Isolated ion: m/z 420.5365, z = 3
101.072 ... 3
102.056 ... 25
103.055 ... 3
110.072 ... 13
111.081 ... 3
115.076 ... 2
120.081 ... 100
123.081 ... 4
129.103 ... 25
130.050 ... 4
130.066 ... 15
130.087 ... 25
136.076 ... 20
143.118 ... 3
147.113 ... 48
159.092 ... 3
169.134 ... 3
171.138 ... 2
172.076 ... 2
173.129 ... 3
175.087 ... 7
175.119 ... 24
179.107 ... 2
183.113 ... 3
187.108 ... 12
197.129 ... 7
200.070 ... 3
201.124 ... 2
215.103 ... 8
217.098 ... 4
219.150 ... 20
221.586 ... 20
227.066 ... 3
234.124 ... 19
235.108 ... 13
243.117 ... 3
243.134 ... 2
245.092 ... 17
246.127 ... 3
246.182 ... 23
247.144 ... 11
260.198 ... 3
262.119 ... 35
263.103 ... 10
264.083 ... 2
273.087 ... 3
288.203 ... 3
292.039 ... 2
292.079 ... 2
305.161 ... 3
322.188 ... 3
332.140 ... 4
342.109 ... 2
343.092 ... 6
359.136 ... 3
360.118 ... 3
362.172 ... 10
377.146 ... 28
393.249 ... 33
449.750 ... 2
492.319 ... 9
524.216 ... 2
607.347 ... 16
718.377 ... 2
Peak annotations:
- 120.081: imm. F
- 147.113: y1
- 262.119: b2
- 393.249: y3
- 377.146: b3
- 130.087: y1-NH3
- 129.103: y1-H2O
- 102.056: imm. E
- 246.182: y2
- 219.150: internal VF-CO
- 234.124: a2
- 245.092: b2-NH3
- 607.347: y5
- 235.108: internal FD-CO
- 187.108: internal DV-CO
- 247.144: internal VF
- 263.103: internal FD
- 362.172: internal DVF
- 492.319: y4
- 215.103: internal DV
- 197.129: y3(2+)
- 359.136: b3-H2O
- 360.118: b3-NH3
- 524.216: b4
- 718.377: y6-H2O
Proposed peptide: NFDFEDVFVK
Reliability: 0.99
Mods: none | Molecular formula: C60H82N12O18 | Precursor mass error: +0.5 ppm | Intensity explained: 73% | Bond coverage: 8 of 9 | Protein match: NADH dehydrogenase [ubiquinone] 1 alpha subcomplex subunit 9, mitochondrial (NDUFA9, Q16795) | Protein positions: 138-147 | Order not shown by the fragments: N1-F2

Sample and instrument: Sample: Homo sapiens. Experimental condition: material: bladder tissue; method: LC-MS/MS, Q Exactive HF. Digest: trypsin. Fragmentation method: HCD.